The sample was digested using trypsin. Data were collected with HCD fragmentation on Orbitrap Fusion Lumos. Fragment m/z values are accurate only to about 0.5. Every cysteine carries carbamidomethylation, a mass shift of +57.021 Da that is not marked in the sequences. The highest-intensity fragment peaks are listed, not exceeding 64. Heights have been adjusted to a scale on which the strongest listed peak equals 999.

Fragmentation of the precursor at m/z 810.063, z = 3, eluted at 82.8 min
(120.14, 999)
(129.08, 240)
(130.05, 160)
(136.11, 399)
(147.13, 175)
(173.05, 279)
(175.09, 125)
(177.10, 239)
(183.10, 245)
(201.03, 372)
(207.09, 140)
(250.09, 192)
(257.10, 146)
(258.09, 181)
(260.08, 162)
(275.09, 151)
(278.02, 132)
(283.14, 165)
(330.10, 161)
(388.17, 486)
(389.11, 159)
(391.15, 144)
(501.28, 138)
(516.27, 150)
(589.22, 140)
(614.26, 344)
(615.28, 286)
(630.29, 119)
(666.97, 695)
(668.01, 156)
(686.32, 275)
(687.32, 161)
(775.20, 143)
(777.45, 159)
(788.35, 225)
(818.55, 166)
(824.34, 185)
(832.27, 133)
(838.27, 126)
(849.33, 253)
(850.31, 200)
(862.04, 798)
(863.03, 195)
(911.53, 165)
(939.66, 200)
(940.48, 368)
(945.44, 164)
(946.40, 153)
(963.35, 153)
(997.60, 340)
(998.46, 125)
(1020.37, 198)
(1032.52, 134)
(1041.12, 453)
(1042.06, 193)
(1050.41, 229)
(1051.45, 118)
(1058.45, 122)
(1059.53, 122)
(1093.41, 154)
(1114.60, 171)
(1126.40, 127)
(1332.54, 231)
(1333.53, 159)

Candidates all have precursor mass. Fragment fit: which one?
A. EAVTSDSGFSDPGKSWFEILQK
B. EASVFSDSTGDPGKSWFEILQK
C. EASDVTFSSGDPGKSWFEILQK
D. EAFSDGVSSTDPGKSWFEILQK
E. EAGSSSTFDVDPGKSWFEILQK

Select D (EAFSDGVSSTDPGKSWFEILQK). Matches (b and y ions) = 13 for A, 13 for B, 13 for C, 20 for D and 15 for E.

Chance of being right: 99%
Assignments: {"147.13": "y1", "275.09": "y2", "388.17": "y3", "501.28": "y4", "630.29": "y5", "777.45": "y6", "1050.41": "y8", "1332.54": "y11", "666.97": "y11++", "818.55": "y14++", "862.04": "y15++", "911.53": "y16++", "940.48": "y17++", "997.60": "y18++", "1041.12": "y19++", "1114.60": "y20++", "201.03": "b2", "257.10": "y2-H2O", "258.09": "y2-NH3", "945.44": "y7-H2O", "330.10": "b3-H2O", "589.22": "b6-H2O", "173.05": "a2", "775.20": "b8-H2O or y13++", "963.35": "y7 or b10-H2O", "120.14": "Imm-F", "389.11": "y3 M+1", "1051.45": "y8 M+1", "1333.53": "y11 M+1"}